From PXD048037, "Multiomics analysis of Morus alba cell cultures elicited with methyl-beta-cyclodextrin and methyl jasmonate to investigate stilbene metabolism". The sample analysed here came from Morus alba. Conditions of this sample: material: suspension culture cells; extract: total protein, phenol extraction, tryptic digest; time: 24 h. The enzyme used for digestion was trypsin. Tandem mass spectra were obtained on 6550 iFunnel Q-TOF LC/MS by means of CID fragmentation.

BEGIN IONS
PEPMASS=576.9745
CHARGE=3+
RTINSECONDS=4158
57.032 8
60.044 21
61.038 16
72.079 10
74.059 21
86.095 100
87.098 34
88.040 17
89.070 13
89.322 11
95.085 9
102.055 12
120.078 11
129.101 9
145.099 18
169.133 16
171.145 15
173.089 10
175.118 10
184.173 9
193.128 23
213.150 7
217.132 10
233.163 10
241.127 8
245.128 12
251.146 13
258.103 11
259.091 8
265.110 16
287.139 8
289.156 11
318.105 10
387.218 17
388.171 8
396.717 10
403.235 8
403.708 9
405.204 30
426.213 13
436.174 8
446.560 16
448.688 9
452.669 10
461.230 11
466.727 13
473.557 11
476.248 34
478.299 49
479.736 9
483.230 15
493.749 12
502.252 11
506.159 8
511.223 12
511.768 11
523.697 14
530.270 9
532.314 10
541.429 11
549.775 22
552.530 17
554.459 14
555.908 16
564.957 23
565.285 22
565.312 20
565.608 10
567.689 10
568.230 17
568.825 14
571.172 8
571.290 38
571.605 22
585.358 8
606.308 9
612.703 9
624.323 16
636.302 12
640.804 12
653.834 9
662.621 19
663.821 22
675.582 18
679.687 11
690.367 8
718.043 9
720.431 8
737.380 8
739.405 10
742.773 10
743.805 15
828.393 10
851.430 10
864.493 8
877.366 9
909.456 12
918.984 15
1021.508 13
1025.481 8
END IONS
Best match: [Gln->pyro-Glu]-QYVHLLNSTLTATER
Estimated confidence: 0.90
Error: +10.1 ppm
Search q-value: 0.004
What each peak is: 60.044 is imm(S); 72.079 is imm(V); 74.059 is imm(T); 86.095 is imm(L/I); 102.055 is imm(E); 175.118 is y1+; 287.139 is y2-NH3+; 289.156 is y5++; 387.218 is y7-H2O++; 405.204 is y3+; 426.213 is b7++; 461.230 is b8-NH3++; 476.248 is y4+; 483.230 is a4+; 511.223 is b4+; 571.290 is parent-NH3+++; 606.308 is b5-H2O+; 624.323 is b5+; 653.834 is b12-H2O++; 690.367 is y6+; 737.380 is b6+; 851.430 is b7+; 1021.508 is b9-H2O+